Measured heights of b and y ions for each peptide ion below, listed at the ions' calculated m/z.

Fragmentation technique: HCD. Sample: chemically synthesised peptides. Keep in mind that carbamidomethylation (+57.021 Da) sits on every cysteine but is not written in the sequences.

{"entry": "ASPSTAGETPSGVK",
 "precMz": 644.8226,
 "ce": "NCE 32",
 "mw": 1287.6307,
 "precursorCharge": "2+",
 "peakList": [[147.1128, 0.050, "y1"], [159.0764, 0.060, "b2"], [246.1812, 0.010, "y2"], [303.2027, 0.020, "y3"], [343.1612, 0.020, "b4"], [444.2089, 0.020, "b5"], [473.7456, 0.020, "y10++"], [487.2875, 0.220, "y5"], [515.2460, 0.030, "b6"], [565.7880, 1.000, "y12++"], [588.3351, 0.160, "y6"], [609.3041, 0.050, "y13++"], [717.3777, 0.080, "y7"], [774.3992, 0.580, "y8"], [845.4363, 0.380, "y9"], [946.4840, 0.330, "y10"], [1033.5160, 0.280, "y11"], [1130.5688, 0.090, "y12"]]}

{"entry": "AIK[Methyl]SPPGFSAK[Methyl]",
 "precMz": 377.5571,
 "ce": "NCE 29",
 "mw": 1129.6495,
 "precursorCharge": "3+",
 "peakList": [[161.1284, 0.280, "y1"], [185.1284, 0.100, "b2"], [207.6392, 0.020, "b4++"], [232.1656, 0.200, "y2"], [233.6366, 0.040, "y4++"], [256.1656, 0.180, "b5++"], [304.6920, 0.040, "b6++"], [310.6738, 0.060, "y6++"], [319.1976, 0.570, "y3"], [327.2391, 0.030, "b3"], [333.2027, 0.020, "b7++"], [359.2001, 0.080, "y7++"], [414.2711, 0.750, "b4"], [466.2660, 0.330, "y4"], [473.7715, 0.200, "y9++"], [511.3239, 0.220, "b5"], [523.2875, 1.000, "y5"], [530.3135, 0.050, "y10++"], [620.3402, 0.530, "y6"], [665.3981, 0.160, "b7"], [717.3930, 0.080, "y7"], [804.4250, 0.060, "y8"]]}

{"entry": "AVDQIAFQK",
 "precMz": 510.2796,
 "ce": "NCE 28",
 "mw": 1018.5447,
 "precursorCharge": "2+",
 "peakList": [[147.1128, 0.060, "y1"], [171.1128, 0.290, "b2"], [275.1714, 0.060, "y2"], [286.1397, 0.070, "b3"], [414.1983, 0.070, "b4"], [422.2398, 0.150, "y3"], [425.2269, 0.020, "y7++"], [474.7611, 0.010, "y8++"], [493.2769, 0.300, "y4"], [527.2824, 0.030, "b5"], [598.3195, 0.010, "b6"], [606.3610, 0.200, "y5"], [734.4196, 0.160, "y6"], [849.4465, 1.000, "y7"], [948.5149, 0.030, "y8"]]}